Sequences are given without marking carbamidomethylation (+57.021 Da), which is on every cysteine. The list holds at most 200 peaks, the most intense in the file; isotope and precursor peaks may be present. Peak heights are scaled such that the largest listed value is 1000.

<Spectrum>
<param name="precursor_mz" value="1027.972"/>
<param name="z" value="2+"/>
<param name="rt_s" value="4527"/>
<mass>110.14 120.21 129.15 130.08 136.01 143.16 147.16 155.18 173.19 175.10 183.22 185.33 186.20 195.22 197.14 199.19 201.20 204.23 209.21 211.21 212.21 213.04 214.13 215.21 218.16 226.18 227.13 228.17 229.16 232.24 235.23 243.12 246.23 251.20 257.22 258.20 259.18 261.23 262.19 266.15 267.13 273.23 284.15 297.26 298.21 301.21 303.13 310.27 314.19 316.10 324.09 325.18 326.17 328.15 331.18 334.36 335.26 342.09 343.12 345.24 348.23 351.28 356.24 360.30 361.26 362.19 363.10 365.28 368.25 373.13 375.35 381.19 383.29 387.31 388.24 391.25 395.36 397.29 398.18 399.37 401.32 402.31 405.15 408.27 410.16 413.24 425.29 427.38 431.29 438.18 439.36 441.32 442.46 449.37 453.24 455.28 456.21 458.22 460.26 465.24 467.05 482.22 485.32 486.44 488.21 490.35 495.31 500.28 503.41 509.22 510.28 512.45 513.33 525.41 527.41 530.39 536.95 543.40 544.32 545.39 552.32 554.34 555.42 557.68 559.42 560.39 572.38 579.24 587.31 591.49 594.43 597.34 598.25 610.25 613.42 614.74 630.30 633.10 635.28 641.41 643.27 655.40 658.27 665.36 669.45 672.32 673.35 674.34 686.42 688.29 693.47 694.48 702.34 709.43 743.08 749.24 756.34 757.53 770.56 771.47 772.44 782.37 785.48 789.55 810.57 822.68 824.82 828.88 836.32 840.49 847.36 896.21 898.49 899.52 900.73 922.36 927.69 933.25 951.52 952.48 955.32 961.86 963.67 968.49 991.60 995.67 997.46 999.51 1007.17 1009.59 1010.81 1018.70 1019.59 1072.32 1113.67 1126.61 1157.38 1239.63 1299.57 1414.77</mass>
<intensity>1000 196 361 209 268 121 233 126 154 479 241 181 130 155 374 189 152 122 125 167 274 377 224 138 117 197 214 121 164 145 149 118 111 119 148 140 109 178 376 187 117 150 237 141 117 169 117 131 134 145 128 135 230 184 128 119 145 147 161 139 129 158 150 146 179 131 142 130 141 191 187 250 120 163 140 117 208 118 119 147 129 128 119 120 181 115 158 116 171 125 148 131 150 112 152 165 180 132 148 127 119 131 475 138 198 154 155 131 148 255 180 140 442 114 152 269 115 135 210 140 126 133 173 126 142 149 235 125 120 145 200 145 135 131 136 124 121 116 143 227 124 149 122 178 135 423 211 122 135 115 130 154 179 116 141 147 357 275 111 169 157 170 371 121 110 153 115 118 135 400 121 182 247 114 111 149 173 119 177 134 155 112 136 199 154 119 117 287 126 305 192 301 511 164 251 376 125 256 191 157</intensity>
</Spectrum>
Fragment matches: 175.10 y1 +R, 232.24 y2 +G, 509.22 y4 +NY, 672.32 y5 +Y, 785.48 y6 +I, 898.49 y7 +L, 999.51 y8 +T, 1113.67 y9 +N, 1299.57 y10 +W, 1414.77 y11 +D, 840.49 y13^2 +HQ, 213.04 b2 +(+26.02)-EG, 513.33 b4 +YH, 756.34 b6 +QD, 1157.38 b9 +WNT, 348.23 a3, 1018.70 parent-H2O^2, 110.14 immonium H, 136.01 immonium Y, 673.35 y5+i, 899.52 y7+i
Rank 1: (+26.02)-EGYHQDWNTLIYNYGR
Confidence in the match: leaning, 80%
Lower-ranked matches: another sequence or form - doubtful, 20%
Measured neutral mass: 2053.929 Da

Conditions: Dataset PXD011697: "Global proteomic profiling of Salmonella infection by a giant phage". This one is from Salmonella phage SPN3US. Experimental condition: material: cells; medium: M9CA medium with glucose. Cleaved with trypsin. Instrument of acquisition: Orbitrap Fusion Lumos. Expect fragment mass errors of up to 0.5 m/z.